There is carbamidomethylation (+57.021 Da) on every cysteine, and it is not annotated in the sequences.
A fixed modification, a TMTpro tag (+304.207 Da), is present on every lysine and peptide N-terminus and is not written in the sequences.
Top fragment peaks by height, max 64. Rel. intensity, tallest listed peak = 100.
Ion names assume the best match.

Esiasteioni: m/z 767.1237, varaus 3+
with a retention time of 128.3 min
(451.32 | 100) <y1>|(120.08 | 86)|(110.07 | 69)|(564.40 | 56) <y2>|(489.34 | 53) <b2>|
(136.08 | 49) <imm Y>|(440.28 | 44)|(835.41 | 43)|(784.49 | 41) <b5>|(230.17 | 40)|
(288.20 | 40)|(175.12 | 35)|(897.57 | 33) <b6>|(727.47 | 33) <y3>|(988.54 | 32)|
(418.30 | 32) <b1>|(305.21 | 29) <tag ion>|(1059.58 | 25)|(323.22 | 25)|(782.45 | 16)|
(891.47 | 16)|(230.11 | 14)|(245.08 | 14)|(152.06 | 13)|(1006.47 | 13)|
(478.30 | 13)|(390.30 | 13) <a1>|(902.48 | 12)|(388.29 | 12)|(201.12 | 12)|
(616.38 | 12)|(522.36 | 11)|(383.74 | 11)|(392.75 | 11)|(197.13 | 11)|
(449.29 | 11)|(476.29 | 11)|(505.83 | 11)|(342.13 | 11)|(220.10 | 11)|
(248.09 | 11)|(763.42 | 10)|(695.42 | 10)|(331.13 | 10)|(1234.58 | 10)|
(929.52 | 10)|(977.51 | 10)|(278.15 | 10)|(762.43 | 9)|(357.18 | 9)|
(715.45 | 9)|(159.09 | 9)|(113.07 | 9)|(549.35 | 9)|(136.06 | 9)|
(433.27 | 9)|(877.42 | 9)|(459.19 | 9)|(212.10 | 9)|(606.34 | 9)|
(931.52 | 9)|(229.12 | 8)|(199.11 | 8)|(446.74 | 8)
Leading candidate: IAPPTIISSGSMLYIK (0.90)
Modifications: only the fixed ones
Chemical formula: C94[13C]14H181N19[15N]4O28S
Precursor error: -1.1 ppm
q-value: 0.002
From protein: Neuropilin-2 (NRP2, O60462)
Location: 108-123
Precursor neutral mass: 2298.349 Da
Specificity: one end was not made by the enzyme
Order not shown by the fragments: P3-T5, I7-L13

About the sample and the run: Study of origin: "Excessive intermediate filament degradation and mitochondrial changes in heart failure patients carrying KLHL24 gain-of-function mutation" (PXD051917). The material is from Homo sapiens. Peptides were generated by digestion with trypsin. For these measurements the instrument was Orbitrap Exploris 480 and fragmentation was done by HCD.